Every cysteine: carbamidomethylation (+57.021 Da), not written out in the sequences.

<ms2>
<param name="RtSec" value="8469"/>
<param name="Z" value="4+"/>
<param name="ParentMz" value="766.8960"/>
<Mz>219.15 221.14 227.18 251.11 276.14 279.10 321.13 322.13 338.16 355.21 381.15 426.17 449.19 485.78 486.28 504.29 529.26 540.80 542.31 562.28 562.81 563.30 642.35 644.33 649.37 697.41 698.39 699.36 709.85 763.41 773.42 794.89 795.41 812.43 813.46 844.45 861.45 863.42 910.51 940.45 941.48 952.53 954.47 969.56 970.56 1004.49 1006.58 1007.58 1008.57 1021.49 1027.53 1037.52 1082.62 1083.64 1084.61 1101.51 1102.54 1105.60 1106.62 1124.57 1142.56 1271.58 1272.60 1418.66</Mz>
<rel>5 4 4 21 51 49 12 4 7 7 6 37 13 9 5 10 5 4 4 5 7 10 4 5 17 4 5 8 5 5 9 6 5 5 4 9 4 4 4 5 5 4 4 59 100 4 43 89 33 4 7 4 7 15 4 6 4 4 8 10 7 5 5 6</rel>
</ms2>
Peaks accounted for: 355.21 -> y_3, 486.28 -> b_5, 699.36 -> y_6, 709.85 -> y_12++, 794.89 -> y_14++, 795.41 -> y_7-NH3, 812.43 -> y_7, 1027.53 -> y_9, 1101.51 -> b_11, 1124.57 -> y_10-H2O, 1142.56 -> y_10, 1271.58 -> y_11, 1418.66 -> y_12
Leading candidate: AVMALQEASEAYLVGLFEDTNLCAIHAK (confidence 0.90)
Modifications: only the fixed ones
Formula: C135H214N34O43S2
Monoisotopic mass: 3063.5045 Da
From protein: Histone H3.2 (H3C15, Q71DI3)
Taxon: Homo sapiens

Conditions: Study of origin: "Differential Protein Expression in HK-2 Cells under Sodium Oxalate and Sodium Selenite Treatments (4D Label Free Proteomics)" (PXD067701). Sample: Homo sapiens. Conditions of this sample: strain: HK-2; material: cells; treatment: sodium oxalate. Proteins were digested with trypsin. Peptides were fragmented with HCD and the spectra were recorded on Q Exactive.